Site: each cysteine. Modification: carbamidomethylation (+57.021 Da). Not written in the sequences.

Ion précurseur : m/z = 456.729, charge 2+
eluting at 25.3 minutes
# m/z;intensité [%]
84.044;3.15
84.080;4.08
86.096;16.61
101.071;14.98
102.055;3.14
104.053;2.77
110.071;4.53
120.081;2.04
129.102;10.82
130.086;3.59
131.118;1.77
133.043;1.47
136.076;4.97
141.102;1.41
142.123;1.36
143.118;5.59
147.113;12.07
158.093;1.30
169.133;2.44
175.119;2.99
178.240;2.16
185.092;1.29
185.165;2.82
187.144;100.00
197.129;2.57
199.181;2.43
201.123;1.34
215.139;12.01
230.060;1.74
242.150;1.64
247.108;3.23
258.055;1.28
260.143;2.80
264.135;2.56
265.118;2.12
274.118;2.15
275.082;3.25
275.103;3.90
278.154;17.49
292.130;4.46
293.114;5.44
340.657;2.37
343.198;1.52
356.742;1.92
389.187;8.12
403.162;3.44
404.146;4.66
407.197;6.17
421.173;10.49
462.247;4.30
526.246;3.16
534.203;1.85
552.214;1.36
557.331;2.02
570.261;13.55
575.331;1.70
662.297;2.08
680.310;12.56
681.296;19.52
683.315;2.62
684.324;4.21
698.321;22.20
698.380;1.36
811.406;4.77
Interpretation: TLQYEMK - very strong
PTMs: none | Elemental formula: C40H65N9O13S | Intensity explained: 82% | Bonds covered: 6 of 6 | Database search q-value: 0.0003 | Measured neutral mass: 911.443 Da | Residues whose order the peaks leave open: none
Peak annotations: [(84.044, "imm. E-H2O"), (84.080, "imm. K-NH3"), (86.096, "imm. L/I"), (101.071, "imm. Q"), (102.055, "imm. E"), (104.053, "imm. M"), (129.102, "y1-H2O"), (130.086, "y1-NH3"), (136.076, "imm. Y"), (147.113, "y1"), (187.144, "a2"), (197.129, "b2-H2O"), (215.139, "b2"), (242.150, "int LQ"), (260.143, "y2-H2O"), (264.135, "int QY-CO"), (265.118, "int YE-CO"), (275.103, "int YE-H2O"), (278.154, "y2"), (292.130, "int QY"), (293.114, "int YE"), (340.657, "y5-H2O++"), (343.198, "b3"), (389.187, "y3-H2O"), (403.162, "int QYE-H2O"), (407.197, "y3"), (421.173, "int QYE"), (552.214, "int QYEM"), (570.261, "y4"), (680.310, "y5-H2O"), (681.296, "y5-NH3"), (698.321, "y5"), (811.406, "y6")]

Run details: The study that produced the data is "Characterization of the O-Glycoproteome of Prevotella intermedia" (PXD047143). organism=Prevotella intermedia ATCC 25611 = DSM 20706. Sample details: strain: ATCC 25611. Cleaved with trypsin. MS instrument: Orbitrap Fusion Lumos | fragmentation: HCD.